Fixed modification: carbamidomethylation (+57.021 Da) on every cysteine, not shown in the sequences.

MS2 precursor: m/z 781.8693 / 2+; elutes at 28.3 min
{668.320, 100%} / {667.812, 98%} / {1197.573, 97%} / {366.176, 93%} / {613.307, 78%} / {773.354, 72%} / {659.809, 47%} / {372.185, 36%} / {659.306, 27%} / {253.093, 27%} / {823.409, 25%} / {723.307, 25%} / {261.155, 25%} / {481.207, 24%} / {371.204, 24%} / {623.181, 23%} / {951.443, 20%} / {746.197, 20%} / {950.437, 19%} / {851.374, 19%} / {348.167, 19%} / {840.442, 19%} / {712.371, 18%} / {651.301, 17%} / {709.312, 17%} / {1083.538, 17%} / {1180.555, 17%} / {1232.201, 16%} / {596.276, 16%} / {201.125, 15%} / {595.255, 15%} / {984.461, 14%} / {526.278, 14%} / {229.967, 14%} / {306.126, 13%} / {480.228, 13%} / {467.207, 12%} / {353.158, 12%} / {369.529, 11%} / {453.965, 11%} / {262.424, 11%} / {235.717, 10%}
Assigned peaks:
667.812: y(11) 2+
1197.573: y(10)
366.176: b(3)
613.307: y(5)
773.354: prec-NH3 2+
372.185: y(3)-NH3
659.306: y(11)-NH3 2+
253.093: int(HD)
823.409: y(7)-NH3
723.307: b(6)
261.155: y(2)
481.207: b(4)
371.204: y(3)-H2O
951.443: b(8) 13C
950.437: b(8)
851.374: b(7)
348.167: b(3)-H2O
840.442: y(7)
712.371: y(6)
1180.555: y(10)-NH3
596.276: y(5)-NH3
201.125: a(2)
595.255: b(5)
526.278: y(4)
467.207: b(8)-NH3 2+
353.158: b(6)-H2O 2+
Possible sequences:
#1 DIHDNQQVSHQNK (confidence 99%)
Chemical formula: C63H99N23O24
Precursor mass error: +0.5 ppm
Matched intensity: 71%
Backbone bonds with an ion: 9 of 12
Protein's organism: Bdellovibrio bacteriovorus
Neutral mass: 1561.724 Da
Order not shown by the fragments: D1-I2, H10-Q11, N12-K13

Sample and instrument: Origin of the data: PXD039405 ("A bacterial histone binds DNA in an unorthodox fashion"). Experimental condition: organism: Bdellovibrio bacteriovorus; material: cells; extract: whole cell extract; method: Q Exactive, HCD, 120 min gradient. Enzyme: trypsin. Fragmentation: HCD.